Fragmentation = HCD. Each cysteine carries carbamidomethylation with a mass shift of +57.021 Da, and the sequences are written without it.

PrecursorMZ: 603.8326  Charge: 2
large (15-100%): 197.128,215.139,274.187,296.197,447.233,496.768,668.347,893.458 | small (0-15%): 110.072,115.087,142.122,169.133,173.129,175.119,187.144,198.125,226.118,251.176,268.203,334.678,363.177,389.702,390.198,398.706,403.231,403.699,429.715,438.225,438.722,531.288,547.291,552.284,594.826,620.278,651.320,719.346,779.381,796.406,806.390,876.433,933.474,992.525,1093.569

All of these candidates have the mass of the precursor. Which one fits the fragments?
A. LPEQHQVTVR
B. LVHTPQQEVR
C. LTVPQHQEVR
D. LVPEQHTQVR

Selected: C, LTVPQHQEVR.

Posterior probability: 99%
Marked peaks: y_7 = 893.46, y_7^2+ = 447.23, y_5 = 668.35, b_2-H2O = 197.13, b_2 = 215.14, y_8^2+ = 496.77, b_3-H2O = 296.20, y_2 = 274.19, int PQ = 226.12, y_4 = 531.29, y_6 = 796.41, y_8 = 992.53, a_2 = 187.14, y_1 = 175.12, int PQHQE = 620.28, y_5^2+ = 334.68, y_7-NH3^2+ = 438.72, prec-H2O^2+ = 594.83, y_7-NH3 = 876.43, int PQHQEV = 719.35, y_6-NH3^2+ = 390.20, y_7-H2O^2+ = 438.23, y_3 = 403.23, int PQH = 363.18, y_6-H2O^2+ = 389.70, imm(H) = 110.07, y_9 = 1093.57, y_9^2+ = 547.29, y_6-NH3 = 779.38, int PQ-CO = 198.13, b_8 = 933.47, y_6^2+ = 398.71, y_5-NH3 = 651.32